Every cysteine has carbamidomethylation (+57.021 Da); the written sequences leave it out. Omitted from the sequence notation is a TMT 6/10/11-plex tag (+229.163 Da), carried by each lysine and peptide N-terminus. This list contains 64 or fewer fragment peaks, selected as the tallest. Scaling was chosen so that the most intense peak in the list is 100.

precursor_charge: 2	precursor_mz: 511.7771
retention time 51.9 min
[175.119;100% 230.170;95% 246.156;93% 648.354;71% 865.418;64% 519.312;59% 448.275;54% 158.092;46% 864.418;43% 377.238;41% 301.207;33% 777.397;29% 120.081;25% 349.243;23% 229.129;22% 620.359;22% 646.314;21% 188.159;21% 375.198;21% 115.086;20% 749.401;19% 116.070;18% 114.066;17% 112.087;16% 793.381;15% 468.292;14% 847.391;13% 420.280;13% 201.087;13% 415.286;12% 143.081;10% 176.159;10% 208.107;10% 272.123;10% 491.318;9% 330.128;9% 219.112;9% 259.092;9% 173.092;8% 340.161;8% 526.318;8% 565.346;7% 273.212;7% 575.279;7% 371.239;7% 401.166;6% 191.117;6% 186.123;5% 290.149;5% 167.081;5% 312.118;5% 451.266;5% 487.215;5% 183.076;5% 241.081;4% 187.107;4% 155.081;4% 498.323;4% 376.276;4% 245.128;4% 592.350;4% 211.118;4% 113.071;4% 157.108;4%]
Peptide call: FAAEEAR (99%)
Modifications: only the fixed ones
Theoretical neutral mass: 1021.5395 Da
Error: +0.1 ppm
Matched intensity: 70%
Backbone bonds with an ion: 6 of 6
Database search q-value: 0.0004
Source protein: WD repeat-containing protein 36 (WDR36, Q8NI36)
Position in protein: 391-397
Fragment ions:
[175.119;100%[y1] 230.170;95%[intact tag] 246.156;93%[y2] 648.354;71%[b4] 865.418;64%[none] 519.312;59%[b3] 448.275;54%[b2] 158.092;46%[y1-NH3] 864.418;43%[none] 377.238;41%[b1] 301.207;33%[none] 777.397;29%[b5] 120.081;25%[immonium F] 349.243;23%[a1] 229.129;22%[y2-NH3] 620.359;22%[a4] 646.314;21%[y6] 188.159;21%[none] 375.198;21%[y3] 115.086;20%[int(AA-CO)] 749.401;19%[a5] 116.070;18%[none] 114.066;17%[none] 112.087;16%[immonium R-NH3] 793.381;15%[none] 468.292;14%[none] 847.391;13%[none] 420.280;13%[a2] 201.087;13%[int(AE)] 415.286;12%[none] 143.081;10%[int(AA)] 176.159;10%[none] 208.107;10%[none] 272.123;10%[int(AAE)] 491.318;9%[a3] 330.128;9%[int(AEE)] 219.112;9%[none] 259.092;9%[int(EE)] 173.092;8%[int(AE-CO)] 340.161;8%[none] 526.318;8%[none] 565.346;7%[none] 273.212;7%[none] 575.279;7%[y5] 371.239;7%[none] 401.166;6%[int(AAEE)] 191.117;6%[none] 186.123;5%[none] 290.149;5%[none] 167.081;5%[none] 312.118;5%[int(AEE-H2O)] 451.266;5%[none] 487.215;5%[y4-NH3] 183.076;5%[int(AE-H2O)] 241.081;4%[int(EE-H2O)] 187.107;4%[none] 155.081;4%[none] 498.323;4%[none] 376.276;4%[none] 245.128;4%[none] 592.350;4%[none] 211.118;4%[none] 113.071;4%[none] 157.108;4%[y1-H2O]]

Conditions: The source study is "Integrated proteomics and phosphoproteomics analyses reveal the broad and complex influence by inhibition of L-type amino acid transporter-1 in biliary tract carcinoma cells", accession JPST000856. Sample: Homo sapiens. Conditions of this sample: strain: KKU-100; material: biliary tract cancer cells; extract: whole proteome. Enzymatic digestion was performed using trypsin. The measurements were made on Q Exactive.